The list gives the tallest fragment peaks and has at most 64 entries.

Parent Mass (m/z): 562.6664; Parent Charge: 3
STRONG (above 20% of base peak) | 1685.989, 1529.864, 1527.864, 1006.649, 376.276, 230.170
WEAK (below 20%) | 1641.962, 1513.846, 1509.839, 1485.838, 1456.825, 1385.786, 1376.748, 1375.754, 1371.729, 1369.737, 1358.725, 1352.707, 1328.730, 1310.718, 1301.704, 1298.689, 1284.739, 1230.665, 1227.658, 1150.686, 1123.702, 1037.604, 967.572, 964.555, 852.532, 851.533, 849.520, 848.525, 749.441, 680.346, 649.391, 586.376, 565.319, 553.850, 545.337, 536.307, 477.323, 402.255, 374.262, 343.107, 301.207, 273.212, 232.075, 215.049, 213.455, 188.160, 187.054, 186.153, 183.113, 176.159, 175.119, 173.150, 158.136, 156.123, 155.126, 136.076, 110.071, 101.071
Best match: [TMT6plex]-ATYDK[TMT6plex]LC[Carbamidomethyl]K[TMT6plex], probability 99%
PTMs: a TMT 6/10/11-plex tag on the N-terminus, a TMT 6/10/11-plex tag on K5, carbamidomethylation on C7 and a TMT 6/10/11-plex tag on K8
Molecular formula: C67[13C]12H131N14[15N]3O20S
Calculated mass: 1684.9791 Da
Error: -1.0 ppm
Share of listed intensity explained: 48%
Bond coverage: 7 of 7
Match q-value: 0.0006
Source protein: Small ribosomal subunit protein eS25 (RPS25, P62851)
Species: Homo sapiens
Order not shown by the fragments: none
What each peak is: Imm-Y at 136.076; cleaved tag at 230.170; a1 at 273.212; b1 at 301.207; a2 at 374.262; y1 at 376.276; b2 at 402.255; y2 at 536.307; b3 at 565.319; DK[TMT6plex]L internal at 586.376; y3 at 649.391; b4 at 680.346; YDK[TMT6plex]L internal at 749.441; y4 at 1006.649; b5 at 1037.604; b6 at 1150.686; y6 at 1284.739; b7 at 1310.718; y7 at 1385.786; prec at 1685.989

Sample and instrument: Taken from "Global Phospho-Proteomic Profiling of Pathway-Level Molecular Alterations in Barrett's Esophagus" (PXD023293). Source species: Homo sapiens. Protease: trypsin. Analysis was carried out on Q Exactive HF-X. Note that fragments of known charge are reported as if singly charged.